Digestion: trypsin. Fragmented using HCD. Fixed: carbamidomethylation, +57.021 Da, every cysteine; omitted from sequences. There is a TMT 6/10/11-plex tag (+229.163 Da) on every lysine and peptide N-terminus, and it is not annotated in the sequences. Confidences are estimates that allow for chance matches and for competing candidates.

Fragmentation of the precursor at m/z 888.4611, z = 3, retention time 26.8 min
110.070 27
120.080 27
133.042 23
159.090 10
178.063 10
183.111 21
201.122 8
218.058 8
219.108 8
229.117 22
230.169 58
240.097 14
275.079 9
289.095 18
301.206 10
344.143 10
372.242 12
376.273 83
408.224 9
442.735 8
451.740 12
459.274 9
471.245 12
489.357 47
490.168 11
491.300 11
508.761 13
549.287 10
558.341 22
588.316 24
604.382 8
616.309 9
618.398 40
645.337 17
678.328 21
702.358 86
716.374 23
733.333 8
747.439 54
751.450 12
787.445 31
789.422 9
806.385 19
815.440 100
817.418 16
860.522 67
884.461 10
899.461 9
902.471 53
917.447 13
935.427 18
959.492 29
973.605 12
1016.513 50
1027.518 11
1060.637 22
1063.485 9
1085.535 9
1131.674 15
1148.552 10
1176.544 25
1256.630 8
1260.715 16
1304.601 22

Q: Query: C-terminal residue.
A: Lysine [K].

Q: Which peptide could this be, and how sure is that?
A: AASEGGISGGCQVEASILEELK, 99%

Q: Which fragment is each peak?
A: y1 = 376.273, y2 = 489.357, y3 = 618.398, y4 = 747.439, y5 = 860.522, y6 = 973.605, y7 = 1060.637, y8 = 1131.674, y9 = 1260.715, b1 = 301.206, b2 = 372.242, b3 = 459.274, b4 = 588.316, b5 = 645.337, b6 = 702.358, b7 = 815.440, b8 = 902.471, b9 = 959.492, b10 = 1016.513, b11 = 1176.544, b12 = 1304.601, b8-H2O = 884.461, a7 = 787.445, a11 = 1148.552, internal IS-H2O = 183.111, internal IS = 201.122, internal GC = 218.058, internal VE = 229.117, internal GGC = 275.079, internal CQ = 289.095, Imm-C(cam) = 133.042, tag ion = 230.169

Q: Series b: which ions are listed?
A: b1, b2, b3, b4, b5, b6, b7, b8, b9, b10, b11 and b12.

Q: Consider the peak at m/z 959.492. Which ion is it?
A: The peak at m/z 959.492 belongs to b9, i.e. the first 9 residues (AASEGGISG), charge 1+.

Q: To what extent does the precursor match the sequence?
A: The theoretical value, m/z 888.4703, yields a relative error of -10.3 ppm.